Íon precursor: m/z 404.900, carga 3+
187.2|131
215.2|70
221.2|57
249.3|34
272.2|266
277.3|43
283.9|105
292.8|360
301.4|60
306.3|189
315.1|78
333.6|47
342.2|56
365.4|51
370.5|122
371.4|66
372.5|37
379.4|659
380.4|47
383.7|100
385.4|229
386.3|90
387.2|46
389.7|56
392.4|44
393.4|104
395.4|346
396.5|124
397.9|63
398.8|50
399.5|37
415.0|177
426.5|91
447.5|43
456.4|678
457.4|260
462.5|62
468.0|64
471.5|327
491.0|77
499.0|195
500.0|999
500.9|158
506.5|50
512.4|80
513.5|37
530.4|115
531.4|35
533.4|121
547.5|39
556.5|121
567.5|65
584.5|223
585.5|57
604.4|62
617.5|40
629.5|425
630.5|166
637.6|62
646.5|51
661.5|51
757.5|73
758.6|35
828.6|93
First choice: KGWASVQAIPR
Reliability: near certain
Mods: none
Elemental formula: C55H89N17O14
Monoisotopic mass: 1211.6775 Da
Explained intensity: 52%
Backbone bonds with an ion: 5 of 10
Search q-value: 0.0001
Observed mass: 1211.678 Da
Order taken from the database: K1-S5, P10-R11
Peak labels: 272.2 = y2, 292.8 = y5++, 306.3 = b6-H2O++, 370.5 = b7-H2O++, 379.4 = b7++, 385.4 = y3, 415.0 = b8++, 456.4 = y4, 457.4 = y4 M+1, 471.5 = b9++, 512.4 = b5-H2O, 513.5 = b5-H2O M+1, 530.4 = b5, 531.4 = b5 M+1, 567.5 = y5-NH3, 584.5 = y5, 585.5 = y5 M+1, 629.5 = b6, 630.5 = b6 M+1, 757.5 = b7, 758.6 = b7 M+1, 828.6 = b8

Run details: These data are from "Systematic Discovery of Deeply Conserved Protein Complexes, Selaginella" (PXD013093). Origin (species): Selaginella moellendorffii. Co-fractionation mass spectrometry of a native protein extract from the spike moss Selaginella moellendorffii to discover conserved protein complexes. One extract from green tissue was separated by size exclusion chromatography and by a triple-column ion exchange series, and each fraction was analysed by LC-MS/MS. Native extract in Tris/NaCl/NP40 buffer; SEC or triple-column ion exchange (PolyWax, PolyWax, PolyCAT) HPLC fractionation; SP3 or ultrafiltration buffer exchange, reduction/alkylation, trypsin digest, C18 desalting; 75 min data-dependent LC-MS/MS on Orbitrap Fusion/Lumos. Experimental condition: run type: fraction series; material: green tissue; extract: native protein extract, size exclusion chromatography; fraction: SEC fraction 26. Enzyme used for proteolysis: trypsin. Tandem mass spectra were obtained on Orbitrap Fusion Lumos. Fragment m/z values are accurate only to about 0.5.